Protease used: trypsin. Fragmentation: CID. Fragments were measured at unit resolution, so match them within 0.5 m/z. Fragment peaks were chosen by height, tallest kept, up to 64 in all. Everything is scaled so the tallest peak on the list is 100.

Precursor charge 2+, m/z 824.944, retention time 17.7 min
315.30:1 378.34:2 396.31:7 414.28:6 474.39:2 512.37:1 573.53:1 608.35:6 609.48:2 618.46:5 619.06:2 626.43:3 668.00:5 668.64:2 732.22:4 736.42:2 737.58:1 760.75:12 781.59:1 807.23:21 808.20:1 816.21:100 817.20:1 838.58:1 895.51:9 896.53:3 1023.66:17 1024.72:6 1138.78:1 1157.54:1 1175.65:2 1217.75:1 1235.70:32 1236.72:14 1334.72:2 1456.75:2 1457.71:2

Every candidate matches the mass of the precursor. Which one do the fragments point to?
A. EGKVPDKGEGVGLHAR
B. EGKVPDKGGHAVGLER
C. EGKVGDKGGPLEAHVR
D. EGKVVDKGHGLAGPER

B
Match counts for b and y ions: 15 for A, 19 for B, 9 for C and 9 for D.

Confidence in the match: 0.99
Peak annotations: b4-H2O = 396.31 | b4 = 414.28 | y4 = 474.39 | b6-H2O = 608.35 | b6-H2O iso1 = 609.48 | y12^2 = 618.46 | y13^2 = 668.00 | y14^2 = 732.22 | b7-H2O = 736.42 | b7-H2O iso1 = 737.58 | y15^2 = 760.75 | precursor-H2O^2 = 816.21 | y9 = 895.51 | y9 iso1 = 896.53 | y10 = 1023.66 | y10 iso1 = 1024.72 | b12 = 1175.65 | y12 = 1235.70 | y12 iso1 = 1236.72 | b15-H2O = 1456.75